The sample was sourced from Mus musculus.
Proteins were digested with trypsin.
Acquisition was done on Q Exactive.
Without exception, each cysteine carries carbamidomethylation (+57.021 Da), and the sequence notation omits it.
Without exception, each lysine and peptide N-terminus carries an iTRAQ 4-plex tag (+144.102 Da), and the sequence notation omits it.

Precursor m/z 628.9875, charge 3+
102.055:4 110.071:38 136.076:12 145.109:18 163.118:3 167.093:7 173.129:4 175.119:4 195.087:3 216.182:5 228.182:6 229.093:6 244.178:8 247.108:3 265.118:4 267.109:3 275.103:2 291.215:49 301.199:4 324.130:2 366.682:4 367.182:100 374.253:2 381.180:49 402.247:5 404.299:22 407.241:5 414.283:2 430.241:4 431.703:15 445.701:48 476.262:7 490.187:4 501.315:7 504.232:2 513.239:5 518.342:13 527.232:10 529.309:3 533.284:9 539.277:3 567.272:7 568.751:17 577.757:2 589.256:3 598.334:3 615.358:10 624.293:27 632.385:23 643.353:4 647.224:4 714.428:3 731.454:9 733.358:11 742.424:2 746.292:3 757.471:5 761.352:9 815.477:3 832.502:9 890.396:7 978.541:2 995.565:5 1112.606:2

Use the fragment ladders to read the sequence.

The precursor is at m/z 628.9875, its charge is 3+, and its neutral mass is 1883.941 Da.

y fragments, read from the C-terminus, starting with one water and one proton (19.018):
y1 291.215: +272.197 = K(+144.10)
y2 404.299: +113.084 = L/I
y3 518.342: +114.043 = N
y4 632.385: +114.043 = N
y5 731.454: +99.069 = V
y6 832.502: +101.048 = T
y7 995.565: +163.063 = Y
Between the last y ion and the whole peptide (MH+): 889.38 = residues not identified by this step

b ladder, starting at 1.007 for a proton, read from the N-terminus:
b1 244.178: +243.171 = V with the terminal +144.10
b2 407.241: +163.063 = Y
b3 567.272: +160.031 = C(+57.02)
b4 624.293: +57.021 = G
b5 761.352: +137.059 = H
b6 890.396: +129.044 = E

The peptide comes out as VYCGHEYTVNNLK, calculated mass 1883.944 Da. Telling L from I takes more than these masses.

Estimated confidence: near certain
Ion assignments:
mz,ion
102.055,immonium E
110.071,immonium H
136.076,immonium Y
145.109,tag ion
167.093,internal-GH-CO
195.087,internal-GH
216.182,a(1)
229.093,internal-NN
244.178,b(1)
247.108,internal-YT-H2O
265.118,internal-YT
267.109,internal-HE
291.215,y(1)
324.130,internal-GHE
381.180,b(5)++
404.299,y(2)
407.241,b(2)
445.701,b(6)++
501.315,y(3)-NH3
518.342,y(3)
527.232,b(7)++
539.277,a(3)
567.272,b(3)
568.751,b(8)-H2O++
577.757,b(8)++
615.358,y(4)-NH3
624.293,b(4)
632.385,y(4)
714.428,y(5)-NH3
731.454,y(5)
733.358,a(5)
761.352,b(5)
815.477,y(6)-NH3
832.502,y(6)
890.396,b(6)
978.541,y(7)-NH3
995.565,y(7)